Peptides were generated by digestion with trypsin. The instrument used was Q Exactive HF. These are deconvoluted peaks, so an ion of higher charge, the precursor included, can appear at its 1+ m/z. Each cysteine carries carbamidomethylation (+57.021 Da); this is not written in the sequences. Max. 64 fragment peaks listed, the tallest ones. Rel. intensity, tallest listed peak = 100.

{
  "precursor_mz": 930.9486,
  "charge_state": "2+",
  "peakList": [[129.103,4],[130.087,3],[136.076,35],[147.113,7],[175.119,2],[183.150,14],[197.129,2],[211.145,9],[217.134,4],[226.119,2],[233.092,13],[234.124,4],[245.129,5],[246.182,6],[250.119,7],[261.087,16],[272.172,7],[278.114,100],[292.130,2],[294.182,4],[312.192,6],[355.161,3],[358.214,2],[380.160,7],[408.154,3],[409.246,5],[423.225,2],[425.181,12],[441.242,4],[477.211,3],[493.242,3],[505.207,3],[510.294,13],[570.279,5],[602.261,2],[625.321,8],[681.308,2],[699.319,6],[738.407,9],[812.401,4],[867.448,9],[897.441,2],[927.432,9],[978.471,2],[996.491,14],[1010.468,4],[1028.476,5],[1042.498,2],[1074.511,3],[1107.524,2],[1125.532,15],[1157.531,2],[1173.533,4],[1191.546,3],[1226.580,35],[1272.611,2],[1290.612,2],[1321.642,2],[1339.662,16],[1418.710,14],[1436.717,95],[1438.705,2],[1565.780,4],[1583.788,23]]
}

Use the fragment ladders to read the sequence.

For precursor m/z 930.9486 and charge 2+: neutral mass 1859.883 Da.

Reading the y ions from the C-terminus, with water plus a proton (19.018) as the start:
y1 147.113: +128.095 = K
y2 246.182: +99.069 = V
y3 409.246: +163.064 = Y
y4 510.294: +101.048 = T
y5 625.321: +115.027 = D
y6 738.407: +113.086 = L/I
y7 867.448: +129.041 = E
y8 996.491: +129.043 = E
y9 1125.532: +129.041 = E
y10 1226.580: +101.048 = T
y11 1339.662: +113.082 = L/I
y12 1436.717: +97.055 = P
y13 1583.788: +147.071 = F
Whole peptide (MH+) minus the last y ion: 277.10 = a gap that fits N + Y (order open)

b series, reading in from the N-terminus, initial value a proton (1.007):
b2 278.114: +277.107 = a gap that fits N + Y (order open)
b3 425.181: +147.067 = F

These singly charged ions give only part of the sequence: [gap 277.107]FPLTEEELDTYVK. I and L are not distinguished.

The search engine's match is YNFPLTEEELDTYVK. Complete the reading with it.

- YN: calculated 277.106, observed 277.107
The peptide's calculated mass is 1859.883 Da.

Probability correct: 99%
Fragment assignments: 129.103 (y1-H2O); 130.087 (y1-NH3); 136.076 (Imm-Y); 147.113 (y1); 183.150 (internal PL-CO); 211.145 (internal PL); 217.134 (internal FP-CO); 245.129 (internal FP); 246.182 (y2); 250.119 (a2); 261.087 (b2-NH3); 278.114 (b2); 294.182 (internal PLT-H2O); 312.192 (internal PLT); 358.214 (internal FPL); 408.154 (b3-NH3); 409.246 (y3); 425.181 (b3); 505.207 (b4-NH3); 510.294 (y4); 570.279 (internal PLTEE); 625.321 (y5); 699.319 (internal PLTEEE); 738.407 (y6); 867.448 (y7); 978.471 (y8-H2O); 996.491 (y8); 1107.524 (y9-H2O); 1125.532 (y9); 1226.580 (y10); 1339.662 (y11); 1418.710 (y12-H2O); 1436.717 (y12); 1565.780 (y13-H2O); 1583.788 (y13)